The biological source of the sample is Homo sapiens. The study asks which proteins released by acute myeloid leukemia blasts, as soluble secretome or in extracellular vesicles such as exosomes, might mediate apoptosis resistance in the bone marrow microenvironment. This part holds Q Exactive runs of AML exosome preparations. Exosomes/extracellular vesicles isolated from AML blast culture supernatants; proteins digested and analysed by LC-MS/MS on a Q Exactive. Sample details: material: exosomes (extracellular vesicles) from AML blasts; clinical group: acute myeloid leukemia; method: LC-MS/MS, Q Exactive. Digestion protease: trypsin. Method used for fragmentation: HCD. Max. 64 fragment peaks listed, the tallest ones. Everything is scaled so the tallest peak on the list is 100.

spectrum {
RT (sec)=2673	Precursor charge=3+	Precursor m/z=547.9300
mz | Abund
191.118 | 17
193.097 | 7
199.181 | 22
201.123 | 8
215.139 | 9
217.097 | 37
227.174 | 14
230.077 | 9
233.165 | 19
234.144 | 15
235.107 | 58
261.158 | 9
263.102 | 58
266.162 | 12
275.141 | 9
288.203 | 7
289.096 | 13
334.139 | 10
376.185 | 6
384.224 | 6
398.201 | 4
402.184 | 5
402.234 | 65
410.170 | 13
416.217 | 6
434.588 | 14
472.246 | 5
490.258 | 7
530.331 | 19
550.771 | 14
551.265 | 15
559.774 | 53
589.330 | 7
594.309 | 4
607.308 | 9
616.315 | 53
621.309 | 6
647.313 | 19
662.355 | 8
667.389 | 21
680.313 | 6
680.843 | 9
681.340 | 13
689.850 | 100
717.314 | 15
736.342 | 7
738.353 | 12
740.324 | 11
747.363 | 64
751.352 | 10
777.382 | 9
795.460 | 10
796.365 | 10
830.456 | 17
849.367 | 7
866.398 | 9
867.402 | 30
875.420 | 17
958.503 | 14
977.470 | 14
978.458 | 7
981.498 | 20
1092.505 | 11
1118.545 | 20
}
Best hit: FDFLC(cam)QYHKPASK selected as M+1
Estimated confidence: 90%
Other contenders: nothing close
Modifications: carbamidomethylation on C5 | Elemental formula: C76H109N19O20S | Calculated monoisotopic mass: 1639.7817 Da | Explained intensity: 62% | Protein match: Obg-like ATPase 1 (OLA1, Q9NTK5) | Protein positions: 71-83 | Neutral mass: 1640.768 Da (M+1 peak)
Annotated peaks:
  233.17 int(FL-28)
  234.14 y2
  235.11 a2
  261.16 int(FL)
  263.10 b2
  266.16 int(HK)
  289.10 int(C(cam)Q)
  376.19 int(DFL)
  384.22 y4-18
  402.23 y4
  410.17 b3
  530.33 y5
  550.77 y9-18^2+
  551.27 y9-17^2+
  559.77 y9^2+
  607.31 y10-18^2+
  616.32 y10^2+
  667.39 y6
  680.84 y11-18^2+
  681.34 y11-17^2+
  689.85 y11^2+
  738.35 y12-18^2+
  747.36 y12^2+
  830.46 y7
  958.50 y8
  1118.55 y9